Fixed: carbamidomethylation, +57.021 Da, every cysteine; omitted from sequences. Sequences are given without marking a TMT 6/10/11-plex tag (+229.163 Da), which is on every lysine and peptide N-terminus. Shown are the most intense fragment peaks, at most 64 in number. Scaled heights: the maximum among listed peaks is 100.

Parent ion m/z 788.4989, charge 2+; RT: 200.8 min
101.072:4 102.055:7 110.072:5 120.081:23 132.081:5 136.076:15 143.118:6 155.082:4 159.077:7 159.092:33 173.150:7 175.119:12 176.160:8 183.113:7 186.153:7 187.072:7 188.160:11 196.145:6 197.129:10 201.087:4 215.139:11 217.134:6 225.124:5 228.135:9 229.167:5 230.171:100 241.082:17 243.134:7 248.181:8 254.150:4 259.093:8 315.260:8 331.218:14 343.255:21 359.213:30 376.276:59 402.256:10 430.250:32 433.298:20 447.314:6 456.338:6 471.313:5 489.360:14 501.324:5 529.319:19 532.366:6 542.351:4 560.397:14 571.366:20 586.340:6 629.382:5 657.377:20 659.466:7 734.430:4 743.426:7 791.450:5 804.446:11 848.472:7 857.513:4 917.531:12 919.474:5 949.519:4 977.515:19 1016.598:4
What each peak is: intact tag 230.171 | y1 376.276 | b2 430.250 | b1 359.213 | Imm-F 120.081 | b4 657.377 | b3 529.319 | a1 331.218 | y3 560.397 | y2 489.360 | b6 917.531 | b5 804.446 | a2 402.256 | y4 659.466 | Imm-E 102.055 | a3 501.324 | a4 629.382 | b7 1016.598 | Imm-Q 101.072
Best candidate: EAVQFLVAIK
Probability correct: 99%
Mods: only the fixed ones | Chemical formula: C69[13C]8H128N14[15N]2O18 | Precursor mass error: +2.0 ppm | Backbone bonds with an ion: 9 of 9 | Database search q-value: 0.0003 | Residues the ladder does not order: none

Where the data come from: Cleavage enzyme: trypsin. Instrument: Q Exactive HF (fragmentation by HCD).